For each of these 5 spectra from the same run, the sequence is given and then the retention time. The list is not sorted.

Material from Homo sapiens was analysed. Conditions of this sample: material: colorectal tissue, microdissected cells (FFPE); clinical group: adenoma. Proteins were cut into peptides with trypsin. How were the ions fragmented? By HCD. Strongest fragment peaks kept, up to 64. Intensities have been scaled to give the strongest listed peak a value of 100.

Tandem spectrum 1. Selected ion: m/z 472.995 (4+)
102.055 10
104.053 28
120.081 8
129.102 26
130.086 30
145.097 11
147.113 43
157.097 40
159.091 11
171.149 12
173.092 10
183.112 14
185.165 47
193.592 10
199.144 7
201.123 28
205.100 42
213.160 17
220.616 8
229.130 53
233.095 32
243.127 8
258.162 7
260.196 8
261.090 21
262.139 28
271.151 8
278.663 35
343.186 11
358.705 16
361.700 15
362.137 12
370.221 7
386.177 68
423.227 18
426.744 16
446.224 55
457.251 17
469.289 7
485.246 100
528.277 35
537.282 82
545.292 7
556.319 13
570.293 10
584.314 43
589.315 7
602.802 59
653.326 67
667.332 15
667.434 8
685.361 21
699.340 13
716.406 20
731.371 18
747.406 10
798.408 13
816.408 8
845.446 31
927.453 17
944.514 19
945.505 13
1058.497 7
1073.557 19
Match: DNRVVTMEVEARNLDK
Reliability: secure, 99%
Fragment matches: 102.055 imm. E, 104.053 imm. M, 129.102 y1-H2O+, 130.086 y1-NH3+, 147.113 y1+, 171.149 internal-VV-CO, 183.112 internal-VT-H2O, 193.592 b3++, 199.144 internal-VV, 201.123 internal-VT, 205.100 internal-TM-CO, 233.095 internal-TM, 243.127 b4++, 261.090 internal-ME, 262.139 y2+, 271.151 internal-NR, 343.186 b6++, 358.705 y6++, 362.137 internal-TME, 370.221 internal-NRV, 386.177 b3+, 423.227 y7++, 457.251 a4+, 469.289 internal-NRVV, 485.246 b4+, 528.277 y9-H2O++, 537.282 y9++, 556.319 a5+, 584.314 b5+, 602.802 y10++, 653.326 y11++, 685.361 b6+, 716.406 y6+, 816.408 b7+, 845.446 y7+, 944.514 y8+, 1073.557 y9+
RT: 101.8 min

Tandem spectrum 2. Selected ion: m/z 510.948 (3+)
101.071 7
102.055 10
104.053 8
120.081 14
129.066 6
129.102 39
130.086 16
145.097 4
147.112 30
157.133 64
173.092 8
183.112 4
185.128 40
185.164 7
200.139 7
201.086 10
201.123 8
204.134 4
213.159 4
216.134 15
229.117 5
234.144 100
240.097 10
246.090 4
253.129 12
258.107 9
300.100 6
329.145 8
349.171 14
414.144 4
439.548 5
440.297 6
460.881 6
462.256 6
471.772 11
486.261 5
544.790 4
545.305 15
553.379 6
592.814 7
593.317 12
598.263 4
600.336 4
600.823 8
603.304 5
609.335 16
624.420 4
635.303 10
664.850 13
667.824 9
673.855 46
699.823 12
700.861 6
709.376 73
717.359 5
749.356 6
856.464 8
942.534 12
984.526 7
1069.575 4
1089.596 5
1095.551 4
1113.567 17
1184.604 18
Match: LAEQFPRQVLDSK
Reliability: secure, 99%
Fragment matches: 101.071 imm. Q, 102.055 imm. E, 120.081 imm. F, 129.102 y1-H2O+, 130.086 y1-NH3+, 147.112 y1+, 157.133 a2+, 173.092 internal-AE-CO, 185.128 b2+, 185.164 internal-VL-CO, 201.086 internal-AE, 201.123 internal-LD-CO, 213.159 internal-VL, 216.134 y2-H2O+, 229.117 internal-LD, 234.144 y2+, 240.097 internal-EQ-H2O, 258.107 internal-EQ, 329.145 internal-AEQ, 349.171 y3+, 462.256 y4+, 471.772 y8++, 545.305 y9++, 600.823 y10-NH3++, 609.335 y10++, 664.850 y11-H2O++, 673.855 y11++, 700.861 y12-NH3++, 709.376 y12++, 942.534 y8+, 1069.575 b9+, 1089.596 y9+
RT: 102.0 min

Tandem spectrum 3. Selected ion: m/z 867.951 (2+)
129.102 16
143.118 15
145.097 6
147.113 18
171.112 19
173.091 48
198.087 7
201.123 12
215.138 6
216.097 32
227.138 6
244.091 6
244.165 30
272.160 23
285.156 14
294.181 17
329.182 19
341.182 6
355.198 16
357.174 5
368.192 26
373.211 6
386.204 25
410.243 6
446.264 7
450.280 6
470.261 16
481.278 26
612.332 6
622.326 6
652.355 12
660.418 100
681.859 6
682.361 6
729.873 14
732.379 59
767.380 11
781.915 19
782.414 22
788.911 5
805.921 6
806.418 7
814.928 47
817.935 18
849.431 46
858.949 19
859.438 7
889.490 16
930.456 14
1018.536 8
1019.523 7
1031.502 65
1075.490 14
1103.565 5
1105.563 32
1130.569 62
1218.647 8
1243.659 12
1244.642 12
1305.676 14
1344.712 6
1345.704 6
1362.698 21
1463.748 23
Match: TAVTGSLSENDPLRFK
Reliability: secure, 99%
Fragment matches: 129.102 y1-H2O+, 143.118 internal-AV-CO, 145.097 a2+, 147.113 y1+, 171.112 internal-AV, 173.091 b2+, 201.123 internal-VT, 216.097 internal-EN-CO, 244.091 internal-EN, 244.165 a3+, 272.160 b3+, 294.181 y2+, 329.182 internal-AVTG, 355.198 b4-H2O+, 373.211 b4+, 450.280 y3+, 612.332 b7-H2O+, 660.418 y5+, 681.859 y12++, 682.361 y12++ 13C, 732.379 y13++, 781.915 y14++, 782.414 y14++ 13C, 858.949 p-H2O++, 859.438 p-NH3++, 889.490 y7+, 1018.536 y8+, 1075.490 b11+, 1105.563 y9+, 1218.647 y10+, 1305.676 y11+, 1362.698 y12+, 1463.748 y13+
RT: 116.4 min

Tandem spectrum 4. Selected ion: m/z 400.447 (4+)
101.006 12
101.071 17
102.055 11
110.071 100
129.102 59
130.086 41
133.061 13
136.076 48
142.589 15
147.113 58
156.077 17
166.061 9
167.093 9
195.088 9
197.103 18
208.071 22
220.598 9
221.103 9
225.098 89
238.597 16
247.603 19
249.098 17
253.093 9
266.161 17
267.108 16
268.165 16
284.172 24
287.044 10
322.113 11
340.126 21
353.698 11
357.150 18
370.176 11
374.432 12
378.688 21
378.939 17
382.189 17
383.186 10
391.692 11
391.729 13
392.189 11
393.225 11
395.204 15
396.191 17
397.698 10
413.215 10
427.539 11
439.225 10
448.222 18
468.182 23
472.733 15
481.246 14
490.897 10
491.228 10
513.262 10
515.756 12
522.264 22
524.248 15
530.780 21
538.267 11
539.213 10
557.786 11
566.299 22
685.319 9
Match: SHDQAVRTYQEHK
Reliability: secure, 99%
Fragment matches: 101.071 imm. Q, 102.055 imm. E, 110.071 imm. H, 129.102 y1-H2O+, 130.086 y1-NH3+, 136.076 imm. Y, 142.589 y2++, 147.113 y1+, 197.103 a2+, 225.098 b2+, 249.098 internal-EH-H2O, 253.093 internal-HD, 266.161 y2-H2O+, 267.108 internal-EH, 284.172 y2+, 322.113 b3-H2O+, 340.126 b3+, 378.688 y12++++, 378.939 y12++++ 13C, 395.204 y3-H2O+, 396.191 b10+++, 397.698 b7++, 413.215 y3+, 448.222 b8++, 468.182 b4+, 472.733 y7-NH3++, 481.246 y7++, 522.264 y8-NH3++, 524.248 y4-NH3+, 530.780 y8++, 557.786 y9-NH3++, 566.299 y9++
RT: 23.2 min

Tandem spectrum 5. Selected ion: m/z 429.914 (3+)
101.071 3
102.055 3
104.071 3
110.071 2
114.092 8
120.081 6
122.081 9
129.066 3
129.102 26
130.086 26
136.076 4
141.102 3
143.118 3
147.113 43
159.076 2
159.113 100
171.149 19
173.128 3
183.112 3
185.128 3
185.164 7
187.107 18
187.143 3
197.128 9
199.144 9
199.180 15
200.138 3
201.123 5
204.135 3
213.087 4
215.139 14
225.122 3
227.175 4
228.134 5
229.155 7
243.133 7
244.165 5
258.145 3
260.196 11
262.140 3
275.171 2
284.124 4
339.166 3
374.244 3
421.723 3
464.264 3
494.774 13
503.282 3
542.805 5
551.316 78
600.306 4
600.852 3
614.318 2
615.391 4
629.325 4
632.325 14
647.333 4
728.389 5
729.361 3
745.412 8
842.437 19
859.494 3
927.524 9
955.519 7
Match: SVLEVRTENLK
Reliability: secure, 99%
Fragment matches: 102.055 imm. E, 129.102 y1-H2O+, 130.086 y1-NH3+, 147.113 y1+, 159.113 a2+, 187.107 b2+, 200.138 internal-NL-CO, 215.139 internal-LE-CO, 225.122 internal-LE-H2O, 228.134 internal-NL, 243.133 internal-LE, 260.196 y2+, 494.774 y8++, 503.282 y4+, 542.805 y9-NH3++, 551.316 y9++, 600.852 y10++, 859.494 y7+
RT: 78.7 min